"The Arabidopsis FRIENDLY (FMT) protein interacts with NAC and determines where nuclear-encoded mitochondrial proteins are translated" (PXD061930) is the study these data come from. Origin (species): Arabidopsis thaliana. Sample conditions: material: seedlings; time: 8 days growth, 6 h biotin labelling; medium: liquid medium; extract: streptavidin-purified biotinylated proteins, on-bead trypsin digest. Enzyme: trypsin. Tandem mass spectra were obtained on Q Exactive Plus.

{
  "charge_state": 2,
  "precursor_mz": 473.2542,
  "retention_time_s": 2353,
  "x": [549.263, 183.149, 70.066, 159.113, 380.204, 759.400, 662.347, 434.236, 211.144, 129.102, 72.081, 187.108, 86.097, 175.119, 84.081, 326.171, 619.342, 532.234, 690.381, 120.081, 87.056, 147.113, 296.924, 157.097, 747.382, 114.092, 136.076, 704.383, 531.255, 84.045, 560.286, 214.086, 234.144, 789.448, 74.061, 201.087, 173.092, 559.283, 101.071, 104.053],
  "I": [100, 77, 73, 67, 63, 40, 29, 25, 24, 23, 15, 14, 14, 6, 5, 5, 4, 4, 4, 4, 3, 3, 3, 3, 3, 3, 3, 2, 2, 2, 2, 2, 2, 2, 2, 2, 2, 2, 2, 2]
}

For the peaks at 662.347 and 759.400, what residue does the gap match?
They sit 97.053 apart, and that matches proline (P) (residue mass 97.053).

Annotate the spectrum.
imm(P) (70.066) | imm(V) (72.081) | imm(T) (74.061) | imm(L/I) (86.097) | a2 (159.113) | y1 (175.119) | int PI-CO (183.149) | b2 (187.108) | int PI (211.144) | int PIN(deam) (326.171) | y7++ (380.204) | y4 (434.236) | y5-H2O (531.255) | y5-NH3 (532.234) | y5 (549.263) | y6 (662.347) | y7 (759.400)

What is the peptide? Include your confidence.
1. SVPIN(deam)GTTR	99%

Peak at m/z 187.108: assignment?
Ion: b2. m/z: 187.108. Corresponds to the first 2 residues (SV), charge 1+.

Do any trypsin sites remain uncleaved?
No site was missed.